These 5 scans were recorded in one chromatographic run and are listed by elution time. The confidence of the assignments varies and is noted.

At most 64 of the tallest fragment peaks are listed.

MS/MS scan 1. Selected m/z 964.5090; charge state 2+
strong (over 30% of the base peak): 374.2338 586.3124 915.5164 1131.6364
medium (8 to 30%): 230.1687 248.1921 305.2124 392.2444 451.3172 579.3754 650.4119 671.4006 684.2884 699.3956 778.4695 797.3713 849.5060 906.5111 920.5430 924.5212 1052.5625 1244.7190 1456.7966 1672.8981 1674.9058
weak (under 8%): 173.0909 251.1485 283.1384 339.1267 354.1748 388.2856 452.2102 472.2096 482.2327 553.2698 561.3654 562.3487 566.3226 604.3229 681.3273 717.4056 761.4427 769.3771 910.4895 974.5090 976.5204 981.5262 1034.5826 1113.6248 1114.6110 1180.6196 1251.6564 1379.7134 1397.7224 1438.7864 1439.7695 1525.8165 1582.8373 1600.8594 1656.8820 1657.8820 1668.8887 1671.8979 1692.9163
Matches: {"(tmtpro)-S(ph)PDLPNAAQAQK(tmtpro)": "high"}
Modified residues: a TMTpro tag on the N-terminus, phosphorylation on S1 and a TMTpro tag on K12
Molecular formula: C68[13C]14H137N18[15N]4O28P
Monoisotopic mass: 1927.0061 Da
Precursor mass error: -1.4 ppm
Backbone bonds with an ion: 10 of 11
Precursor neutral mass: 1927.003 Da
Order taken from the database: P2-D3
Peaks accounted for:
  283.1384 internal PNA
  305.2124 tag ion
  354.1748 internal PNAA
  451.3172 y1
  472.2096 b1
  482.2327 internal PNAAQ
  553.2698 internal PNAAQA
  561.3654 y2-18
  562.3487 y2-17
  566.3226 y8^2+
  579.3754 y2
  586.3124 b3-98
  650.4119 y3
  684.2884 b3
  699.3956 b4-98
  761.4427 y4-17
  769.3771 a4
  778.4695 y4
  797.3713 b4
  849.5060 y5
  910.4895 b6-98
  915.5164 prec-98^2+
  920.5430 y6
  981.5262 b7-98
  1034.5826 y7
  1052.5625 b8-98
  1114.6110 y8-17
  1131.6364 y8
  1180.6196 b9-98
  1244.7190 y9
  1251.6564 b10-98
  1379.7134 b11-98
  1438.7864 y11-18
  1439.7695 y11-17
  1456.7966 y11

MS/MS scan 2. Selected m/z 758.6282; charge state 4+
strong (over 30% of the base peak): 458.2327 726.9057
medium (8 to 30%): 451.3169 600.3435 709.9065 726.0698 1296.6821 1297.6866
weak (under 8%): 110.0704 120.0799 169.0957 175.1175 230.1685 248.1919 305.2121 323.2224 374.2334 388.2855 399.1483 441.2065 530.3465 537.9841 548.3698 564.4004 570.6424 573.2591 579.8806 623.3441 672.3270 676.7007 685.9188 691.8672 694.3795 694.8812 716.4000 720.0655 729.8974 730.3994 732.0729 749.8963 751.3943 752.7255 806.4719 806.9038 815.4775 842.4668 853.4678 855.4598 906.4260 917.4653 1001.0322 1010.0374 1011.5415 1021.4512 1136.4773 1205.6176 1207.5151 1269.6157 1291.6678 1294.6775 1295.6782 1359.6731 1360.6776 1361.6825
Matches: {"(tmtpro)-RK(tmtpro)PS(ph)VPDTASPADDSFVDPGER": "fairly high"}
Modified residues: a TMTpro tag on the N-terminus, a TMTpro tag on K2 and phosphorylation on S4
Molecular formula: C115[13C]14H206N31[15N]4O46P
Monoisotopic mass: 3030.4945 Da
Precursor mass error: -3.6 ppm
Backbone bonds with an ion: 8 of 21
Precursor neutral mass: 3030.484 Da
Order taken from the database: R1-P11, S15-F16, P19-E21
Peaks accounted for:
  120.0799 imm(F)
  175.1175 y1
  305.2121 tag ion
  399.1483 internal PADD
  441.2065 y4-17
  458.2327 y4
  530.3465 b4-98^2+
  573.2591 y5
  579.8806 b5-98^2+
  672.3270 y6
  685.9188 b7-98^2+
  815.4775 b10-98^2+
  855.4598 b10-18^2+
  906.4260 y8
  1021.4512 y9
  1136.4773 y10
  1207.5151 y11

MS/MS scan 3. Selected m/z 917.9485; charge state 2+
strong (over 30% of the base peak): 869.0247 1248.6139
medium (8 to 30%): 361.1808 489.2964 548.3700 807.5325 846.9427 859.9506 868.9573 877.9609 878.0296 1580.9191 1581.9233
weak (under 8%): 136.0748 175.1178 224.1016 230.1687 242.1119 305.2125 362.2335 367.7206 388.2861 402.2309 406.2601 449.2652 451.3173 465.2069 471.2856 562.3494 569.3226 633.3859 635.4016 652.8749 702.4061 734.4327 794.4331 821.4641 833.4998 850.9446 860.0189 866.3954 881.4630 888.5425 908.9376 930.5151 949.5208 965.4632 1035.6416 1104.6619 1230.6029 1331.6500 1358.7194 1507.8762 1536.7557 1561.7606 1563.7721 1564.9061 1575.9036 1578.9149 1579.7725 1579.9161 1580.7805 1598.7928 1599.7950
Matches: {"(tmtpro)-TT(ph)PSVVAFTADGER": "medium"}
Precursor neutral mass: 1833.882 Da
Peaks accounted for:
  175.1178 y1
  305.2125 tag ion
  361.1808 y3
  406.2601 b1
  489.2964 b2-98
  866.3954 y8
  868.9573 prec-98^2+
  908.9376 prec-18^2+
  965.4632 y9
  1230.6029 y12-18
  1248.6139 y12
  1331.6500 y13-98

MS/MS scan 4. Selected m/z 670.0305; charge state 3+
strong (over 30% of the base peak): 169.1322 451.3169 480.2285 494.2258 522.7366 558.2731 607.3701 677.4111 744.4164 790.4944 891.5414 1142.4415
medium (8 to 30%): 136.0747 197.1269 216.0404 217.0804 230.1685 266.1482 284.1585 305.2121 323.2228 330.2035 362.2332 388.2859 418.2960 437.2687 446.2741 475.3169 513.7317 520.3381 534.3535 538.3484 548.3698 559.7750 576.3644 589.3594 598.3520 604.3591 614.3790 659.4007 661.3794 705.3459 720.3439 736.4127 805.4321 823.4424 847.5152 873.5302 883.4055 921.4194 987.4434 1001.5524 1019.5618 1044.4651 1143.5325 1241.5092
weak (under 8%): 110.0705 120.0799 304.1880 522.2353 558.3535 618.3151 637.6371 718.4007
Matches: {"(tmtpro)-GLTTLTPVSESS(ph)K(tmtpro)": "medium", "(tmtpro)-GLTTLTPVSES(ph)SK(tmtpro)": "very low"}
Positional isomers that this scan does not fully resolve.
Precursor neutral mass: 2007.070 Da
Peaks accounted for for the leading candidate:
  266.1482 internal PVS-18
  284.1585 internal PVS
  304.1880 y3-98^2+
  305.2121 tag ion
  362.2332 b1
  451.3169 y1
  475.3169 b2
  520.3381 y2-98
  548.3698 a3
  558.3535 b3-18
  576.3644 b3
  607.3701 y3-98
  618.3151 y2
  659.4007 b4-18
  677.4111 b4
  705.3459 y3
  718.4007 y11-98^2+
  736.4127 y4-98
  790.4944 b5
  823.4424 y5-98
  873.5302 b6-18
  891.5414 b6
  921.4194 y5
  1019.5618 y7-98

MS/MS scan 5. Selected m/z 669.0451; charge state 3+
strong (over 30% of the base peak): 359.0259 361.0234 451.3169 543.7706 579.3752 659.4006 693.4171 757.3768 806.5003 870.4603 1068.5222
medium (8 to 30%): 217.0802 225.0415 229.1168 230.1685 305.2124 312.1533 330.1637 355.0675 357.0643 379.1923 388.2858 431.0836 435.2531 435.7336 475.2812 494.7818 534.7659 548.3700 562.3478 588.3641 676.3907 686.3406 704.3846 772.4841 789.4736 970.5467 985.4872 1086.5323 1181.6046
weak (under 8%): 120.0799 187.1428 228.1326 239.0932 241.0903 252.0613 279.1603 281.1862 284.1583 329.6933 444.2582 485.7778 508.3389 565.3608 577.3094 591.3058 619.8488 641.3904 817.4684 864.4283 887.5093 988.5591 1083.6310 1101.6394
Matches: {"(tmtpro)-TS(ph)IAIDTIINQK(tmtpro)": "low", "(tmtpro)-T(ph)SIAIDTIINQK(tmtpro)": "low"}
Positional isomers that this scan does not fully resolve.
Precursor neutral mass: 2004.113 Da
Peaks accounted for for the leading candidate:
  217.0802 internal DT
  228.1326 internal IN
  229.1168 internal ID
  305.2124 tag ion
  312.1533 internal IDT-18
  330.1637 internal IDT
  451.3169 y1
  475.2812 b2-98
  562.3478 y2-17
  579.3752 y2
  588.3641 b3-98
  659.4006 b4-98
  676.3907 y3-17
  686.3406 b3
  693.4171 y3
  757.3768 b4
  772.4841 b5-98
  789.4736 y4-17
  806.5003 y4
  870.4603 b5
  887.5093 b6-98
  985.4872 b6
  988.5591 b7-98
  1068.5222 b7-18
  1086.5323 b7
  1101.6394 b8-98
  1181.6046 b8-18

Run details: Sample details: fraction: 5. Digestion enzyme: trypsin. Ion dissociation was performed by HCD.